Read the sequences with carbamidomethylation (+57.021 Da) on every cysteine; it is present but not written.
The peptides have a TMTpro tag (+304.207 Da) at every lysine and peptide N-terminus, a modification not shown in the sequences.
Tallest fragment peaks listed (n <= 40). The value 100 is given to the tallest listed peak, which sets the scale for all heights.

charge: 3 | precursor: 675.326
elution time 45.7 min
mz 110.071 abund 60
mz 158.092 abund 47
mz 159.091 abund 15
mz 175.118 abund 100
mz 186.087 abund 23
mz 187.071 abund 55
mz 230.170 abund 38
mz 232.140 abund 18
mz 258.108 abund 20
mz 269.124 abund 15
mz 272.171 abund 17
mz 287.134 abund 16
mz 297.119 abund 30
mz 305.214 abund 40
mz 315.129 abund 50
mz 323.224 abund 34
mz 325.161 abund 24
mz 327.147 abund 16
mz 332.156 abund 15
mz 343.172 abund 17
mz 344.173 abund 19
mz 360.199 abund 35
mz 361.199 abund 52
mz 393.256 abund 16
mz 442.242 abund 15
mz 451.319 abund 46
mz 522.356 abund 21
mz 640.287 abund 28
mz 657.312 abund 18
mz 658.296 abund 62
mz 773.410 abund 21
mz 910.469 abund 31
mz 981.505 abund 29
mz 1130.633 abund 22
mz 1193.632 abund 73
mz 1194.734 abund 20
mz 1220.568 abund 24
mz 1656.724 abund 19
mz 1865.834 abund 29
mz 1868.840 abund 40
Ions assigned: 158.09 -> y1-NH3 | 159.09 -> Imm-W | 175.12 -> y1 | 305.21 -> tag ion | 344.17 -> y2-NH3 | 360.20 -> b3++ | 361.20 -> y2 | 1220.57 -> b7
Interpretation: REEEEENVQSEWR
ID confidence: high, 90%
Calculated mass: 2022.9568 Da
Matched intensity: 26%
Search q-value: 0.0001
From protein: Supervillin (Svil, Q8K4L3)
Location: 1826-1838
Protein's organism: Mus musculus
Neutral mass: 2022.956 Da
Order not shown by the fragments: R1-E3, E4-N7, V8-E11

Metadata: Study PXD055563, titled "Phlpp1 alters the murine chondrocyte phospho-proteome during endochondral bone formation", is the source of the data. The specimen is from Mus musculus. The sample: material: chondrocytes; extract: total protein (unenriched); fraction: 12. The peptides result from digestion with trypsin. Instrument for these spectra: Orbitrap Fusion Lumos.